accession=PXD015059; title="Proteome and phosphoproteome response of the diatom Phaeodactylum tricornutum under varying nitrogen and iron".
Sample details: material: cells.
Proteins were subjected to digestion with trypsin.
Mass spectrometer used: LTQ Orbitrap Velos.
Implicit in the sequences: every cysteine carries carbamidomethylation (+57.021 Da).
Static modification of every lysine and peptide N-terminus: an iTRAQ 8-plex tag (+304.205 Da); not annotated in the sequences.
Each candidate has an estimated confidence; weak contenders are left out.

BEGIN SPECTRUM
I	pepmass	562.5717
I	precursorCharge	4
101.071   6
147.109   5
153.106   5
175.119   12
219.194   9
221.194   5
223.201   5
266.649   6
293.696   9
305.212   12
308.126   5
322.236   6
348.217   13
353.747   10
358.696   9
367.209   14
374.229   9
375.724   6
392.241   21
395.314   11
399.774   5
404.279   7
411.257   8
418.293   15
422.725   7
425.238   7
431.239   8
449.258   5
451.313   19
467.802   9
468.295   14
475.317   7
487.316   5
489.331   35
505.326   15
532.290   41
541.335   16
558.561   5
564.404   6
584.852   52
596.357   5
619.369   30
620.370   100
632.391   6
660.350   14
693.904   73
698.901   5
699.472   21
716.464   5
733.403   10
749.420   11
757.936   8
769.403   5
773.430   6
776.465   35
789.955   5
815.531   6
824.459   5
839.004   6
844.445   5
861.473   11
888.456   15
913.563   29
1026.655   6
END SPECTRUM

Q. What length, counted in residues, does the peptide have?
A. Its length is 14 residues.

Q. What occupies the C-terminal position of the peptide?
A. Residue: arginine (R).

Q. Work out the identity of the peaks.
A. 175.119 y1 +R, 353.747 y3++ +KV, 411.257 y4++ +D, 467.802 y5++ +I, 541.335 y6++ +F, 584.852 y7++ +S, 620.370 y8++ +A, 693.904 y9++ +F, 757.936 y10++ +Q, 392.241 b1 +S, 505.326 b2 +L, 619.369 b3 +N, 733.403 b4 +N, 861.473 b5 +Q, 749.420 y10-NH3++, 487.316 b2-H2O, 844.445 b5-NH3, 101.071 imm Q, 305.212 tag ion

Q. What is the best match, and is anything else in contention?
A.
1) SLNNQFASFIDKVR | 99%

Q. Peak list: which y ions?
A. y1, y3, y4, y5, y6, y7, y8, y9 and y10.